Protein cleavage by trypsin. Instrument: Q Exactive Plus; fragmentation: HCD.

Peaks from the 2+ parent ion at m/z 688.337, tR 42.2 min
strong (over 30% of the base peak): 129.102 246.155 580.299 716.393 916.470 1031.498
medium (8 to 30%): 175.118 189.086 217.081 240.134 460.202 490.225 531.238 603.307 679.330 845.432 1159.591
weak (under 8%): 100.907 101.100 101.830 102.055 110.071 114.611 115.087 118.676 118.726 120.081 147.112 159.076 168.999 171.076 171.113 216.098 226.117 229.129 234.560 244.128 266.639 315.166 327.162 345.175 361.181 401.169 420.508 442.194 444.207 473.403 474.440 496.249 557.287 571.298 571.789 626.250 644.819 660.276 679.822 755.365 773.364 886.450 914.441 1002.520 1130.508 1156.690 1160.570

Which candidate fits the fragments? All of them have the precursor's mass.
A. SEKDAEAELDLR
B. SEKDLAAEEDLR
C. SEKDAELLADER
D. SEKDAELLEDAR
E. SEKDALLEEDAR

Answer: D
Count of matched b and y ions: 13 for A, 9 for B, 17 for C, 20 for D and 16 for E.

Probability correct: 0.99
Interpreted peaks:
mz,ion
246.155,y2
1031.498,y9
580.299,y10++
916.470,y8
716.393,y6
603.307,y5
845.432,y7
460.202,b4
175.118,y1
189.086,a2
1159.591,y10
531.238,b5
217.081,b2
490.225,y4
679.330,precursor-H2O++
1130.508,b10
660.276,b6
442.194,b4-H2O
679.822,precursor-NH3++
361.181,y3
773.364,b7
244.128,internal KD
886.450,b8
315.166,internal KDA
102.055,immonium E
444.207,internal EKDA
571.298,y10-H2O++
571.789,y10-NH3++
327.162,b3-H2O
345.175,b3
644.819,y11++
229.129,y2-NH3